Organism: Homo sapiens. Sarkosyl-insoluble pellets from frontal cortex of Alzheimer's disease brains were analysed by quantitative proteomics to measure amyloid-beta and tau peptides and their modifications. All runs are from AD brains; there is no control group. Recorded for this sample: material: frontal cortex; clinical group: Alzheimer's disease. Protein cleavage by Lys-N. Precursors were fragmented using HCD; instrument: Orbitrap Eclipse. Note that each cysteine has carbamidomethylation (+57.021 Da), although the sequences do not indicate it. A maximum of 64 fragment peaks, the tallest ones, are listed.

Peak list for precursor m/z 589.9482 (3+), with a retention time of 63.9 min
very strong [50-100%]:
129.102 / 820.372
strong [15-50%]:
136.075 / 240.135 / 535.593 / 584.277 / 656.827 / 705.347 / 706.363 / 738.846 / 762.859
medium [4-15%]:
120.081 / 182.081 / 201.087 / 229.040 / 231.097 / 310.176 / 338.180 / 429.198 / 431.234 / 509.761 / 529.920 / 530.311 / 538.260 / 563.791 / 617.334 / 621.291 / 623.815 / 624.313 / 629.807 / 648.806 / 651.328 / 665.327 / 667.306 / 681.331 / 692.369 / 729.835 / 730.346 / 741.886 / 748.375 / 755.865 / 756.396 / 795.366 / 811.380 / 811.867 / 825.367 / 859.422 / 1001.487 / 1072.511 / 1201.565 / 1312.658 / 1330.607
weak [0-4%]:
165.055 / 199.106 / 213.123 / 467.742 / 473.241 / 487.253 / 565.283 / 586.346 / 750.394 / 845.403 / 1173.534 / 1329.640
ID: KDDIDRMVQEAERY
Est. probability: 0.99
Elemental formula: C73H118N22O27S
Monoisotopic mass: 1766.8257 Da
Mass error: -1.7 ppm
Intensity explained: 35%
Bonds covered: 9 of 13
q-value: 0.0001
From protein: Heat shock-related 70 kDa protein 2 (HSPA2, P54652)
Species: Homo sapiens
Peak identities: y1 +Y (182.08), y2 +R (338.18), y4 +AE (538.26), y5 +E (667.31), y6 +Q (795.37), y10++ (648.81), y11++ +I (705.35), y12++ +D (762.86), y13++ +D (820.37), y13-NH3++ (811.87), b7-NH3++ (429.20), precursor-NH3+++ (584.28), imm Y (136.08)